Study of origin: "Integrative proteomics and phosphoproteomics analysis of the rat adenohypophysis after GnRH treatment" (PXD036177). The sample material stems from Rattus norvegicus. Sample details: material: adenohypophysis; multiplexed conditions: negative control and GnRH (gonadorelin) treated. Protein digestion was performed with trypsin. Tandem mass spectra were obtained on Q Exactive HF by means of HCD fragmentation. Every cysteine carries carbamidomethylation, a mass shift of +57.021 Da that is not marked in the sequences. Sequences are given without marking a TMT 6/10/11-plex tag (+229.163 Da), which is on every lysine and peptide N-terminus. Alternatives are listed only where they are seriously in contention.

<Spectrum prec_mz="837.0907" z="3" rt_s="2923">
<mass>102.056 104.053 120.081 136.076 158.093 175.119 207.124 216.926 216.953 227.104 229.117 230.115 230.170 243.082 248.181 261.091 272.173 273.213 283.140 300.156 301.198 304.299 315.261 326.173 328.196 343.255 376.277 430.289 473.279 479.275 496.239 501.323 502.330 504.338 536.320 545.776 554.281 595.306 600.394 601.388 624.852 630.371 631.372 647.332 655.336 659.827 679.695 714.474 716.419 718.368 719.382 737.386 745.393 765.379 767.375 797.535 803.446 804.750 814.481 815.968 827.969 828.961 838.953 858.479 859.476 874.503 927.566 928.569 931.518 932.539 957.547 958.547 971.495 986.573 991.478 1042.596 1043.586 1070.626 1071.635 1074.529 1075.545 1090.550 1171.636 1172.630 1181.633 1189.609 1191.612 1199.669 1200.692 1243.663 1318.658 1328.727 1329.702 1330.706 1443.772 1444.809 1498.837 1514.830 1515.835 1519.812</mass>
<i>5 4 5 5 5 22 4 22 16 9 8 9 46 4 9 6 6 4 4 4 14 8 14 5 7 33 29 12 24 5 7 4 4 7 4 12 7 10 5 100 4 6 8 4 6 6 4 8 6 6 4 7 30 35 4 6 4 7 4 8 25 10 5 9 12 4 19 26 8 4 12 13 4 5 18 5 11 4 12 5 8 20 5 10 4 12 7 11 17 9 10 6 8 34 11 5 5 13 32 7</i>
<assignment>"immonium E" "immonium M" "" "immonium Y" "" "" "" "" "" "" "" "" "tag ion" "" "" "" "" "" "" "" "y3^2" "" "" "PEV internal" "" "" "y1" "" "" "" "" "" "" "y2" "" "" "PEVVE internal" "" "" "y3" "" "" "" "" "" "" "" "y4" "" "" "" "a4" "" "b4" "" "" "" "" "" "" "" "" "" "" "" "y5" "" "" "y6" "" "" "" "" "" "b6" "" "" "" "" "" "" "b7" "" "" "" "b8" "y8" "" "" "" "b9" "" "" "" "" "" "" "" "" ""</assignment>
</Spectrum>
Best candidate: YEGWPEVVEMEGCIPQK
How sure: 0.99
Monoisotopic mass: 2508.2435 Da; Mass error: +2.7 ppm; Share of listed intensity explained: 31%; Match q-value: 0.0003; From protein: Protein FAM3C (Fam3c, Q810F4); Position in protein: 209-225; Species: Rattus norvegicus; Measured neutral mass: 2508.250 Da; Stretches of unproven order: Y1-W4, P5-E6, M10-E11
Further peaks fit a co-eluting peptide: LSAEDLVLEGAGLR [z=2] - 175.12 y1, 430.29 b2, 501.32 b3, 630.37 b4, 745.39 b5, 814.48 y8, 858.48 b6, 927.57 y9, 957.55 b7, 1042.60 y10, 1070.63 b8, 1171.64 y11, 1199.67 b9, 1329.70 y13